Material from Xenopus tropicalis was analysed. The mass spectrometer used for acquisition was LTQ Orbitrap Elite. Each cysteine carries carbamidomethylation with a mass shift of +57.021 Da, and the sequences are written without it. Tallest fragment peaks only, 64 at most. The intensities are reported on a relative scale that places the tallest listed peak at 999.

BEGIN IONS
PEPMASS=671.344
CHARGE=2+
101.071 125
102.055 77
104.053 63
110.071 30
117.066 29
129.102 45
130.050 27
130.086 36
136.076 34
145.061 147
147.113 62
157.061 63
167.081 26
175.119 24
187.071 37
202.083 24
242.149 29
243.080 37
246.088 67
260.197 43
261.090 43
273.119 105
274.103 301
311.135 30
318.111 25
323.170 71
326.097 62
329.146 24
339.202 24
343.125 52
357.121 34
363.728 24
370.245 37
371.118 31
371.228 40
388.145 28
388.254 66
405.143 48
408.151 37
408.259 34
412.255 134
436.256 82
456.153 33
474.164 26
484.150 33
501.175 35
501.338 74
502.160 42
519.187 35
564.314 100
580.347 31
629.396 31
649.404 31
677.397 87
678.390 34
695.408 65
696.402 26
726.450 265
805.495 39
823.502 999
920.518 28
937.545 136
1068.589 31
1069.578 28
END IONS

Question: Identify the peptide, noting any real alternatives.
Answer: {"SGQ[Deamidated]MNPPQIQLK": "high"}

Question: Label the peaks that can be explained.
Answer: 101.071 imm. Q | 104.053 imm. M | 117.066 a2 | 129.102 y1-H2O | 130.086 y1-NH3 | 145.061 b2 | 147.113 y1 | 187.071 int(GQ[Deamidated]) | 242.149 int(QI) | 246.088 int(MN) | 260.197 y2 | 261.090 int(Q[Deamidated]M) | 274.103 b3 | 318.111 int(GQ[Deamidated]M) | 323.170 int(PPQ) | 339.202 int(PQI) | 363.728 y6++ | 370.245 y3-H2O | 371.228 y3-NH3 | 388.254 y3 | 405.143 b4 | 412.255 y7++ | 436.256 int(PPQI) | 501.175 b5-H2O | 501.338 y4 | 502.160 b5-NH3 | 519.187 b5 | 564.314 int(PPQIQ) | 580.347 int(PQIQL) | 629.396 y5 | 677.397 int(PPQIQL) | 678.390 int(PPQIQL) isotope | 726.450 y6 | 823.502 y7 | 920.518 y8-NH3 | 937.545 y8 | 1068.589 y9 | 1069.578 y9 isotope